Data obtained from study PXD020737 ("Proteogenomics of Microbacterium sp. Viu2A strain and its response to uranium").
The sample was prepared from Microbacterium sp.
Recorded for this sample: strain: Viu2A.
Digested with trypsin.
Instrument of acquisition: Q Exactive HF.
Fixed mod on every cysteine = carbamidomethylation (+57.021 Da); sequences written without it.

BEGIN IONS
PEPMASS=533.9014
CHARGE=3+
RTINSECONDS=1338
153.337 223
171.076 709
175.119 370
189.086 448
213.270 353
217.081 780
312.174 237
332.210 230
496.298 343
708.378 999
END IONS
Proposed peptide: TDEGDATSDPDAIHR
Match probability: 90%
Modifications: none
Formula: C63H98N20O29
Calculated mass: 1598.6809 Da
Share of listed intensity explained: 68%
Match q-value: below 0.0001
Source protein: ATP-dependent RNA helicase HrpA (hrpA, A0AAJ5SFE4)
Residues: 570-584
Fragment matches:
y1 175.12
a2 189.09
b2 217.08
y2 312.17
y4 496.30
y6 708.38